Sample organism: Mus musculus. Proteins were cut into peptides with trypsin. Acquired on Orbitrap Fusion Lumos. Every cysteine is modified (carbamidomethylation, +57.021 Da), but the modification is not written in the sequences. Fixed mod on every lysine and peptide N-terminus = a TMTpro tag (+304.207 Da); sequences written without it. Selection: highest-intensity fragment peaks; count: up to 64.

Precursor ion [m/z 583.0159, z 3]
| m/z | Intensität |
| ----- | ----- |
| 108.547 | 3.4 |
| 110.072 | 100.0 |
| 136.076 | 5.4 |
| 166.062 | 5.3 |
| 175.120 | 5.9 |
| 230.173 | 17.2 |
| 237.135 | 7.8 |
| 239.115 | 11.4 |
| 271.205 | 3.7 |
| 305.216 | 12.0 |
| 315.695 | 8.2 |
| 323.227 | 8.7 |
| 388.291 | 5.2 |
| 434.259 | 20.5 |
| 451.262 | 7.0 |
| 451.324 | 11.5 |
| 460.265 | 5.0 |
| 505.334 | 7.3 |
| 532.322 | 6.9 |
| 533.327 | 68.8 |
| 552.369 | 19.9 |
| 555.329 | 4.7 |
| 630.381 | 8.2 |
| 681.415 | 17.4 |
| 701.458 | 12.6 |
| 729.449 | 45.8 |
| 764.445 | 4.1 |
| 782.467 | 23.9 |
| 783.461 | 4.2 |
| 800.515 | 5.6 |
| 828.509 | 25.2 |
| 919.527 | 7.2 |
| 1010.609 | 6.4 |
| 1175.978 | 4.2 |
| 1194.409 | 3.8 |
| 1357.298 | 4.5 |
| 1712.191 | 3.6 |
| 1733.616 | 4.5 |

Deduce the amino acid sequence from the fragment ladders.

Precursor record: m/z 583.0159 | charge 3+ | neutral mass 1746.026 Da.

With water plus a proton (19.018) as the starting point, the y ladder from the C-terminus reads:
y1 451.324: +432.306 = K(+304.21)
y2 552.369: +101.045 = T
y3 681.415: +129.046 = E
y4 782.467: +101.052 = T
y5 919.527: +137.060 = H
What is left from the last y ion to MH+: 827.51 = a gap, not read here

We read the b series from the N-terminus, starting from a proton (1.007):
b1 434.259: +433.252 = E with the terminal +304.21
b2 533.327: +99.068 = V
b3 630.381: +97.054 = P
b4 729.449: +99.068 = V
b5 828.509: +99.060 = V

Matched peptide: EVPVVHTETK. Calculated mass: 1746.017 Da.

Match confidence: 99%
Assignments: immonium H 110.072, int. VH 237.135, int. HT 239.115, intact tag 305.216, b1 434.259, y5-H2O(2+) 451.262, y1 451.324, y5(2+) 460.265, a2 505.334, b2 533.327, y2 552.369, b3 630.381, y3 681.415, a4 701.458, b4 729.449, y4-H2O 764.445, y4 782.467, b5 828.509, y5 919.527